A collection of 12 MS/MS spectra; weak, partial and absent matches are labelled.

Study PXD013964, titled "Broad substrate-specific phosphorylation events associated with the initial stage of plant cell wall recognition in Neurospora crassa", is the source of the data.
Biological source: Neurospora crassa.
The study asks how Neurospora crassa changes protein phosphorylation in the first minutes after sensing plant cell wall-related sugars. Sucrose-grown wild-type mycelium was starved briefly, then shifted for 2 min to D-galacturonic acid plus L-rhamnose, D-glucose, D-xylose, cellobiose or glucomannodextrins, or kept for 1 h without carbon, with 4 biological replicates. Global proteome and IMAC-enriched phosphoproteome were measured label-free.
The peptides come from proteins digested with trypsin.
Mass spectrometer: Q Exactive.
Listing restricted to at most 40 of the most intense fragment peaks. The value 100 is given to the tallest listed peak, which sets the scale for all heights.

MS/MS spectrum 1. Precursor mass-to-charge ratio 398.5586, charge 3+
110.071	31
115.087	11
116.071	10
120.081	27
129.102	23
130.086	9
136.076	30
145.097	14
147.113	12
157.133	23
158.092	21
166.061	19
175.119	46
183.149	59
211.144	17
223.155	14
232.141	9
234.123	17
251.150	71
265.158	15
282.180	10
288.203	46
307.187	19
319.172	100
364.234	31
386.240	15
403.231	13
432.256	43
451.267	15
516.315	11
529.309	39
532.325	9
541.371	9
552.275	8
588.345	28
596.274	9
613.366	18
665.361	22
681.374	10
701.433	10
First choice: IHISVDPLSGR, probability 0.99
Modified residues: none; Monoisotopic mass: 1192.6564 Da; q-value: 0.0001; Source protein: RRM domain-containing protein (NCU00707, Q7SET9)
Peak annotations: [(110.071, "immonium H"), (158.092, "y1-NH3"), (175.119, "y1"), (183.149, "int. PL-CO"), (211.144, "int. PL"), (223.155, "a2"), (232.141, "y2"), (251.150, "b2"), (265.158, "y5^2"), (319.172, "y3"), (364.234, "b3"), (432.256, "y4"), (451.267, "b4"), (529.309, "y5"), (532.325, "b5-H2O"), (665.361, "b6")]

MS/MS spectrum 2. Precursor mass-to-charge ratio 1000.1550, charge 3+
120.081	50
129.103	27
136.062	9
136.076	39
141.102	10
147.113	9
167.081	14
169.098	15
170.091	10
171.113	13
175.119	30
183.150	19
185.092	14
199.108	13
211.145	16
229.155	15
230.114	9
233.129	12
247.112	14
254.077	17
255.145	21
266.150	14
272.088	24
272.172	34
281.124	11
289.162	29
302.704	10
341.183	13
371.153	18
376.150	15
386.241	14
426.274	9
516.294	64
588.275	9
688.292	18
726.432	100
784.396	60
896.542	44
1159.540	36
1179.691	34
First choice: TPTAS[+79.9663]TQNMTGYLGTSQPSVGIPIPFPR, probability 0.25; TPT[+79.9663]ASTQNMTGYLGTSQPSVGIPIPFPR, probability 0.20; TPTASTQNMTGYLGTS[+79.9663]QPSVGIPIPFPR, probability 0.15; TPTASTQNMTGY[+79.9663]LGTSQPSVGIPIPFPR, probability 0.10; anything else, probability 0.30
Peak annotations, assuming the first: [(120.081, "immonium F"), (136.076, "immonium Y"), (167.081, "int. PS-H2O"), (171.113, "a2"), (175.119, "y1"), (183.150, "int. IP-CO"), (185.092, "int. PS"), (199.108, "b2"), (211.145, "int. IP"), (230.114, "int. TQ"), (255.145, "y2-NH3"), (272.172, "y2"), (341.183, "int. PSVG"), (516.294, "y4"), (726.432, "y6"), (896.542, "y8"), (1179.691, "y11")]

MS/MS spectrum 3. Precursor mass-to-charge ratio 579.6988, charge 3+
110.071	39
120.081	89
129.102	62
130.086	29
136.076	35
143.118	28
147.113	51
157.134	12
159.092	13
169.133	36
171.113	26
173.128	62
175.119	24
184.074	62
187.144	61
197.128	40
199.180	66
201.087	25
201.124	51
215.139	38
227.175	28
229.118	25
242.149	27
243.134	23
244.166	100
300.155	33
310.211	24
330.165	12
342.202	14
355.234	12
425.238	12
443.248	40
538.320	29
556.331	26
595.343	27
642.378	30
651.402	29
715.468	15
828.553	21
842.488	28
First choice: LLTVEILISIAEVVPK, probability 0.90
Modified residues: none; Monoisotopic mass: 1736.0699 Da; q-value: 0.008; Source protein: Protein phosphatase PP2A regulatory subunit A (NCU00488, A7UVV2)
Peak annotations: [(129.102, "y1-H2O"), (130.086, "y1-NH3"), (147.113, "y1"), (199.180, "a2"), (227.175, "b2"), (244.166, "y2"), (300.155, "int. AEV"), (310.211, "b3-H2O"), (330.165, "int. TVE"), (342.202, "int. VEI"), (425.238, "int. EVVP"), (443.248, "int. LTVE"), (538.320, "b5-H2O"), (556.331, "b5"), (642.378, "y6"), (651.402, "b6-H2O"), (842.488, "y8")]

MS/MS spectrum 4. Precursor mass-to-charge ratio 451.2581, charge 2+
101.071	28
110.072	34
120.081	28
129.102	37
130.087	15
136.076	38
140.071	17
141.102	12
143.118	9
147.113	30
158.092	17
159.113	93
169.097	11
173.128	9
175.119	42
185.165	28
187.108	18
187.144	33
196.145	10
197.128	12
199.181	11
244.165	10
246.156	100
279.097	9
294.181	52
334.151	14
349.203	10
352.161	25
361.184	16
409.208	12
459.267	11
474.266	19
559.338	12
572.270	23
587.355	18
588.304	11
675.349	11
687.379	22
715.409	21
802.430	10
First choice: SVQILDAR, probability 0.99
Modified residues: none; Monoisotopic mass: 900.5029 Da; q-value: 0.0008; Source protein: Thiosulfate sulfurtransferase (NCU06017, Q7S3W5)
Peak annotations: [(101.071, "immonium Q"), (158.092, "y1-NH3"), (159.113, "a2"), (169.097, "b2-H2O"), (175.119, "y1"), (187.108, "b2"), (246.156, "y2"), (294.181, "y5^2"), (349.203, "y6-H2O^2"), (361.184, "y3"), (474.266, "y4"), (587.355, "y5"), (715.409, "y6")]

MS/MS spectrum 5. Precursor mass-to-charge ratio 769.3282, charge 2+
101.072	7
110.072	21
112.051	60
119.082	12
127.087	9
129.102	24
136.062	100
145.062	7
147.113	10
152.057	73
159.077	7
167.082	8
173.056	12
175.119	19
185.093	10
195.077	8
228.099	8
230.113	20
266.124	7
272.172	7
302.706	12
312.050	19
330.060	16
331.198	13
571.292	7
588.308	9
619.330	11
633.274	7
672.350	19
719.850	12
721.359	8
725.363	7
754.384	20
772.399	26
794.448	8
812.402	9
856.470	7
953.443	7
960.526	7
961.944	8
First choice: TQVS[+79.9663]DDEATLNHK, probability 0.40; TQVSDDEAT[+79.9663]LNHK, probability 0.10; anything else, probability 0.50
Peak annotations, assuming the first: [(101.072, "immonium Q"), (110.072, "immonium H"), (129.102, "y1-H2O"), (147.113, "y1"), (230.113, "b2")]

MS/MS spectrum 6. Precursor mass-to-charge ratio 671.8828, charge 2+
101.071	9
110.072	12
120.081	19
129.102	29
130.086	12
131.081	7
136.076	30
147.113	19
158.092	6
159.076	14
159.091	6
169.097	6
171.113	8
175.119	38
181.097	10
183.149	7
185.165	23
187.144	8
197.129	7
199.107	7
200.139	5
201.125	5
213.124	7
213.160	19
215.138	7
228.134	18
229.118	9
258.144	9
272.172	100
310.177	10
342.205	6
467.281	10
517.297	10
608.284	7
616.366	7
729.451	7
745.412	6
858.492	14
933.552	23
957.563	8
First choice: SAVQVELVEQLK, probability 0.99
Modified residues: none; Monoisotopic mass: 1341.7504 Da; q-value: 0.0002; Source protein: Kinesin heavy chain (kin, P48467)
Peak annotations: [(101.071, "immonium Q"), (129.102, "y1-H2O"), (130.086, "y1-NH3"), (131.081, "a2"), (147.113, "y1"), (159.076, "b2"), (258.144, "b3"), (517.297, "y4"), (616.366, "y5"), (729.451, "y6"), (858.492, "y7"), (957.563, "y8")]

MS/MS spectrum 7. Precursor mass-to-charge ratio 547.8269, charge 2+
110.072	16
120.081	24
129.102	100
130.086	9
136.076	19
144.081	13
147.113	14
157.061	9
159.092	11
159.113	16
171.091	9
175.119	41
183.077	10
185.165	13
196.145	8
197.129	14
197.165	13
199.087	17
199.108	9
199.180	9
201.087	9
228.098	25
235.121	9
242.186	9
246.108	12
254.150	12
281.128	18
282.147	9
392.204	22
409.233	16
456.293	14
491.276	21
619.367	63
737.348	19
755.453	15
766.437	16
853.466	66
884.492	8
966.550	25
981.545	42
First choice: KLSFPLPHR, probability 0.99
Modified residues: none; Monoisotopic mass: 1093.6396 Da; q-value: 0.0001; Source protein: 60S ribosomal protein L20 (NCU08389, V5IQT8)
Peak annotations: [(110.072, "immonium H"), (120.081, "immonium F"), (175.119, "y1"), (242.186, "b2"), (392.204, "y3-NH3"), (409.233, "y3"), (619.367, "y5"), (766.437, "y6"), (853.466, "y7"), (966.550, "y8")]

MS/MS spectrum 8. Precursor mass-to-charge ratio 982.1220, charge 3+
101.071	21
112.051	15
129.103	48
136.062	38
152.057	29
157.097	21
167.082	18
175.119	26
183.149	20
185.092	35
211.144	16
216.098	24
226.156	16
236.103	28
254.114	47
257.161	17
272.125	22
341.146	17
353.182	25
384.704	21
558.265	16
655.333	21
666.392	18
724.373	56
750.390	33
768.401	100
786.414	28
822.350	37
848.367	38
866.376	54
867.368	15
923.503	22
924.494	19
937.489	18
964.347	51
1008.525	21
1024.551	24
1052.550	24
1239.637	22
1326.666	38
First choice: KPLAQQQETSQSPSSVAGGVPLS[+79.9663]GTSS[+79.9663]R, probability 0.25; KPLAQQQETSQSPSSVAGGVPLS[+79.9663]GT[+79.9663]SSR, probability 0.25; KPLAQQQETSQSPSSVAGGVPLS[+79.9663]GTS[+79.9663]SR, probability 0.25; anything else, probability 0.25
Peak annotations, assuming the first: [(101.071, "immonium Q"), (175.119, "y1"), (226.156, "b2"), (254.114, "int. SPS-H2O"), (272.125, "int. SPS"), (655.333, "b12-NH3^2"), (666.392, "b6"), (866.376, "y8-H3PO4"), (923.503, "b8"), (964.347, "y8"), (1024.551, "b9"), (1239.637, "b11"), (1326.666, "b12")]

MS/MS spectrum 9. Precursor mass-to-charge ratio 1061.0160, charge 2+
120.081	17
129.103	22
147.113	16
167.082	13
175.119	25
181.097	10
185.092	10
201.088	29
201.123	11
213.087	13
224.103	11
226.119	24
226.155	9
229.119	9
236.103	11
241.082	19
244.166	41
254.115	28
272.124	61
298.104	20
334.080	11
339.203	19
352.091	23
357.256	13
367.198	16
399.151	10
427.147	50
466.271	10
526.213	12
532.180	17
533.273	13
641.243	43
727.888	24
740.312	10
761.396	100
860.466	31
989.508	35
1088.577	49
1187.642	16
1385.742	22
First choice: EAAIPSS[+79.9663]PTVVEVPASSPFR, probability 0.95
Modified residues: phosphorylation on S7; Monoisotopic mass: 2120.0191 Da; Source protein: Clockswitch protein CSW-1 (crf10-1, Q7S159)
Peak annotations: [(120.081, "immonium F"), (167.082, "int. PS-H2O"), (175.119, "y1"), (185.092, "int. PS"), (201.088, "b2"), (201.123, "int. TV"), (229.119, "int. VE"), (254.115, "b3-H2O"), (272.124, "b3"), (334.080, "int. PSS[+79.9663]-H2O"), (352.091, "int. PSS[+79.9663]"), (367.198, "b4-H2O"), (727.888, "y14-H3PO4^2"), (761.396, "y7"), (860.466, "y8"), (989.508, "y9"), (1088.577, "y10"), (1187.642, "y11"), (1385.742, "y13")]

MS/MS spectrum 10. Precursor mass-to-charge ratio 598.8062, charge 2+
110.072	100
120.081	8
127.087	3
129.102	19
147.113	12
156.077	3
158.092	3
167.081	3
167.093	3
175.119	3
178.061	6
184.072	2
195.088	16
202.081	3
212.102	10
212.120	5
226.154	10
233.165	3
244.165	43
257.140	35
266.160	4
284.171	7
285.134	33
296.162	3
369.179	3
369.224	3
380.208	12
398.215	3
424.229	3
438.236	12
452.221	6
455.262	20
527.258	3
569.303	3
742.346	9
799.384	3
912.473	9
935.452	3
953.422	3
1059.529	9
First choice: HFIETNPNPK, probability 0.99
Modified residues: none; Monoisotopic mass: 1195.5986 Da; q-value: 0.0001; Source protein: Chromatin remodelling complex ATPase chain ISW1 (crf4-1, Q7RXH5)
Peak annotations: [(110.072, "immonium H"), (120.081, "immonium F"), (129.102, "y1-H2O"), (147.113, "y1"), (212.102, "int. NP"), (226.154, "y2-H2O"), (244.165, "y2"), (257.140, "a2"), (285.134, "b2"), (380.208, "b3-H2O"), (398.215, "b3"), (438.236, "y4-NH3"), (455.262, "y4"), (527.258, "b4"), (569.303, "y5"), (742.346, "b6"), (799.384, "y7"), (912.473, "y8"), (935.452, "b8-H2O"), (1059.529, "y9")]

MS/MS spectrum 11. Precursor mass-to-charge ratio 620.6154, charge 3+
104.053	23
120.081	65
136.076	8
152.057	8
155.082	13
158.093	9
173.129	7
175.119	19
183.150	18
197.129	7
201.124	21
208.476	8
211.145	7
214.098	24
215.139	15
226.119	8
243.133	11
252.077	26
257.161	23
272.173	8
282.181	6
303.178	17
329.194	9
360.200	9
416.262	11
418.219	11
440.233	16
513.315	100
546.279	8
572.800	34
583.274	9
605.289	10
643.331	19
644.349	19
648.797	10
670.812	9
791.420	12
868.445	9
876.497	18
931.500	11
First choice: LESNGGSGSLS[+79.9663]FMPIAGR, probability 0.35; LESNGGSGS[+79.9663]LSFMPIAGR, probability 0.25; LESNGGS[+79.9663]GSLSFMPIAGR, probability 0.15; LES[+79.9663]NGGSGSLSFMPIAGR, probability 0.10
Source protein: Spindle poison sensitivity protein Scp3 (NCU05007, Q7RWD0)
Peak annotations, assuming the first: [(104.053, "immonium M"), (120.081, "immonium F"), (158.093, "y1-NH3"), (173.129, "int. SL-CO"), (175.119, "y1"), (183.150, "int. PI-CO"), (201.124, "int. SL"), (211.145, "int. PI"), (215.139, "a2"), (243.133, "b2"), (257.161, "y5^2"), (282.181, "int. PIA"), (303.178, "y3"), (416.262, "y4"), (513.315, "y5"), (644.349, "y6"), (791.420, "y7")]

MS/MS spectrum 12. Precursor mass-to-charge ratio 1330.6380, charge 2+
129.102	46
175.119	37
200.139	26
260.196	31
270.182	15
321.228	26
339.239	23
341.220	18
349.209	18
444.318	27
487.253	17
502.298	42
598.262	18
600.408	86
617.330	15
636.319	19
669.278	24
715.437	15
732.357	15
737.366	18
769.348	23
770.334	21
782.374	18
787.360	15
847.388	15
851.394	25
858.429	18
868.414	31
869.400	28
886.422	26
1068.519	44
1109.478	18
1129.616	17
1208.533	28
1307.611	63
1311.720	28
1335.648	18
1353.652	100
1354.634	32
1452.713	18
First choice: KPIYDDDFDVVPSTPSFTSAETTK, probability 0.99
Modified residues: none; Monoisotopic mass: 2659.2541 Da; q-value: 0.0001; Source protein: MICOS complex subunit (NCU02064, Q7SEZ9)
Peak annotations: [(129.102, "y1-H2O"), (321.228, "b3-H2O"), (339.239, "b3"), (349.209, "y3"), (502.298, "b4"), (617.330, "b5"), (636.319, "y6"), (732.357, "b6"), (737.366, "y7"), (847.388, "b7"), (1068.519, "y10"), (1109.478, "b9"), (1208.533, "b10"), (1307.611, "b11"), (1335.648, "y13-H2O"), (1353.652, "y13"), (1452.713, "y14")]